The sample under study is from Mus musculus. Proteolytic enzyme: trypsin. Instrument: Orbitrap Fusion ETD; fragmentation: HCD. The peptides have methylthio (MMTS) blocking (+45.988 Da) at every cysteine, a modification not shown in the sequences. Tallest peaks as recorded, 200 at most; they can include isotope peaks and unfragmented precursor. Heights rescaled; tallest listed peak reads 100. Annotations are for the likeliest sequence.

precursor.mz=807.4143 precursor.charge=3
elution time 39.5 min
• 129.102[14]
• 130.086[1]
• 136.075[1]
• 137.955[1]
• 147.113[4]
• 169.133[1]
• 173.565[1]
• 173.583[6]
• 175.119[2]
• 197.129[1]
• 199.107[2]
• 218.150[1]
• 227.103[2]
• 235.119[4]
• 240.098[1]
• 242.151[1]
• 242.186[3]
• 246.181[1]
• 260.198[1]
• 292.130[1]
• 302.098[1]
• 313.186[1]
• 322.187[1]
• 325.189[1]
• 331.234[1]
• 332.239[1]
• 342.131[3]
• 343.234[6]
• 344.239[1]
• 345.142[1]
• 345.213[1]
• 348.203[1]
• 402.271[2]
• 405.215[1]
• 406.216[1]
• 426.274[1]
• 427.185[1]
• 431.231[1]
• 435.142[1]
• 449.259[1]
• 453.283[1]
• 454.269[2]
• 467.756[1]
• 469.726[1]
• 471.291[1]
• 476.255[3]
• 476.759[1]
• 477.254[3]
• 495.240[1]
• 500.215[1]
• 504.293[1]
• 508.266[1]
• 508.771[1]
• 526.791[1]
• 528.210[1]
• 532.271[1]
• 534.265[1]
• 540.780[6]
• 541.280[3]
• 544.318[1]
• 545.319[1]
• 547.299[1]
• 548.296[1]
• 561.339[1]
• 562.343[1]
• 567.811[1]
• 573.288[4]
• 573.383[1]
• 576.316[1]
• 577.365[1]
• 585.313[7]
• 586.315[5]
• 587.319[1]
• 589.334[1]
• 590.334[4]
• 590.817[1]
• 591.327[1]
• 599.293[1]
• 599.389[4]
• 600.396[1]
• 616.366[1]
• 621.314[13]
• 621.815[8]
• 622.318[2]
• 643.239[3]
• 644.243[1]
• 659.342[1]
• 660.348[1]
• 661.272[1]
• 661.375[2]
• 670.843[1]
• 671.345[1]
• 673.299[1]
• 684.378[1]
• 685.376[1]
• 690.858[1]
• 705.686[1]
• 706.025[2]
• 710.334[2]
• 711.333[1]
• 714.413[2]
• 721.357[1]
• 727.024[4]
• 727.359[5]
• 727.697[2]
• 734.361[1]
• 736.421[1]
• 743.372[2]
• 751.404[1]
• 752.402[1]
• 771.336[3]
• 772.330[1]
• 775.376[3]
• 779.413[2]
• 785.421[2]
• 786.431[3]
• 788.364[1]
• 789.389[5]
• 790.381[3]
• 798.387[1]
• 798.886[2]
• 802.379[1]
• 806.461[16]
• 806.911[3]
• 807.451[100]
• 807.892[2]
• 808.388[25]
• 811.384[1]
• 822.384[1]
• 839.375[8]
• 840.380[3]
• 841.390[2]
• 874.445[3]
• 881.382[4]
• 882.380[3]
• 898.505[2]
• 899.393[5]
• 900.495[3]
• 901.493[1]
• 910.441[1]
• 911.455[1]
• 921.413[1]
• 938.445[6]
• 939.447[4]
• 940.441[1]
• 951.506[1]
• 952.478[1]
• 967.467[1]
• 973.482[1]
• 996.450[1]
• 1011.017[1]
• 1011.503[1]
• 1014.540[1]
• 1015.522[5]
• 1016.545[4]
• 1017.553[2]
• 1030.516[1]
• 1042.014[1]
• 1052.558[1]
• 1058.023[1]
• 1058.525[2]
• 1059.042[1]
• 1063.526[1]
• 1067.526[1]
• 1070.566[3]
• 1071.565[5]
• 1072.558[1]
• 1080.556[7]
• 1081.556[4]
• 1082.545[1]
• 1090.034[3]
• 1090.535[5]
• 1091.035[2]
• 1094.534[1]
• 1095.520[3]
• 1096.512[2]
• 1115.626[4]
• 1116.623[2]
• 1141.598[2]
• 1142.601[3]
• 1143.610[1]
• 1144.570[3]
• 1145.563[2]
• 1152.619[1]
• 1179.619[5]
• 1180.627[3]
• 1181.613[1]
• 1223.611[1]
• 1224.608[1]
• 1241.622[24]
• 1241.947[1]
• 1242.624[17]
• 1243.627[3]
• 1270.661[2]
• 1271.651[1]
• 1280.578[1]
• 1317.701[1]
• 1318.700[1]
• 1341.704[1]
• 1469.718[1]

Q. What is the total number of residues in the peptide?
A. 20 residues long.

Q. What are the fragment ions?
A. 1241.62 y10+ | 1242.62 y10+ 13C | 129.10 y1-H2O+ | 621.31 y10++ | 621.82 y10++ 13C | 1080.56 b9+ | 540.78 b9++ | 343.23 y3+ | 1179.62 b10+ | 727.36 y18+++ 13C | 1090.54 y18++ 13C | 1015.52 y8+ | 1081.56 b9+ 13C | 599.39 y5+ | 147.11 y1+ | 1115.63 b10-CH4SO+ | 727.02 y18+++ | 1180.63 b10+ 13C | 1243.63 y10+ 13C2 | 342.13 PED internal | 541.28 b9++ 13C | 476.26 b8++ | 900.50 y7+ | 643.24 PEDWD internal | 1090.03 y18++ | 1144.57 y9+ | 771.34 PEDWDK internal | 242.19 b2+ | 790.38 y13-H2O++ | 454.27 y4-NH3+ | 710.33 PHLM(ox)SQ internal | 714.41 y6+ | 622.32 y10++ 13C2 | 727.70 y18+++ 13C2 | 1116.62 b10-CH4SO+ 13C | 1091.04 y18++ 13C2 | 495.24 PHLM(ox) internal | 1224.61 y10-NH3+ | 508.27 y8++ | 348.20 PHL internal | 130.09 y1-NH3+ | 901.49 y7+ 13C | 736.42 b6+ | 453.28 y4-H2O+ | 670.84 y11++ | 1052.56 a9+ | 1223.61 y10-H2O+ | 325.19 QPV internal | 644.24 PEDWD internal 13C | 600.40 y5+ 13C | 344.24 y3+ 13C | 528.21 PEDW internal | 508.77 y8++ 13C | 476.76 b8++ 13C | 345.14 SQE internal | 951.51 b8+ | 471.29 y4+ | 1469.72 y12+ | 671.35 y11++ 13C | 532.27 b9-NH3++ | 246.18 y2+ | 711.33 PHLM(ox)SQ internal 13C | 1063.53 b9-NH3+

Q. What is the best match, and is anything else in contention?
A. IKPHLM(ox)SQEVPEDWDKQPVK [99%]